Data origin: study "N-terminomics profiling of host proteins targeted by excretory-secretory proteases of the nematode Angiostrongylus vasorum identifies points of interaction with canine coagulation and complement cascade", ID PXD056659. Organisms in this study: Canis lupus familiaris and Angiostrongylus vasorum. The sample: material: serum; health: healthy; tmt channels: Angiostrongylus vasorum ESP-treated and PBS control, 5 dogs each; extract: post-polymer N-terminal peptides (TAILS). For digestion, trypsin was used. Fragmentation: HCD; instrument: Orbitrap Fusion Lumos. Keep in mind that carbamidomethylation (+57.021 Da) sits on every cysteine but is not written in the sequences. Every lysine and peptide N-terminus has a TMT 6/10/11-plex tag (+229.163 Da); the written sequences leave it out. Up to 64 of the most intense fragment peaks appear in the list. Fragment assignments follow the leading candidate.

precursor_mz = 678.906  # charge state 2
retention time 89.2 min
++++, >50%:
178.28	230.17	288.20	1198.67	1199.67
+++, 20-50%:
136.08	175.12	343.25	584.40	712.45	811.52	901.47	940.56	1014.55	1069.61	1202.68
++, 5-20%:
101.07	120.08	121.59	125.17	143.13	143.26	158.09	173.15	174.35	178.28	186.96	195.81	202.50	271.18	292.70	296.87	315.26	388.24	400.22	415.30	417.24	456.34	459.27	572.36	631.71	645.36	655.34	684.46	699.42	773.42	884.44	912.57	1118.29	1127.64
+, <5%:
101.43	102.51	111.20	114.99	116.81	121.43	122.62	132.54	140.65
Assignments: 101.07 Imm-Q; 158.09 y1-NH3+; 175.12 y1+; 230.17 intact tag; 271.18 y2-NH3+; 288.20 y2+; 315.26 a1+; 343.25 b1+; 400.22 y3-NH3+; 417.24 y3+; 456.34 b2+; 584.40 b3+; 645.36 y5+; 684.46 a4+; 712.45 b4+; 773.42 y6+; 811.52 b5+; 884.44 y7-NH3+; 901.47 y7+; 912.57 a6+; 940.56 b6+; 1014.55 y8+; 1069.61 b7+
Top candidate: LLQQVEELR
Estimated probability: 99%
PTMs: only the fixed ones | Chemical formula: C57[13C]4H106N15[15N]O18 | Calculated monoisotopic mass: 1355.7976 Da | Explained intensity: 55% | Bond coverage: 8 of 8 | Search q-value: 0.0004 | Source protein: Apolipoprotein A-IV (APOA4, E2RE76) | Precursor neutral mass: 1355.797 Da | Cleavage: one end was not made by the enzyme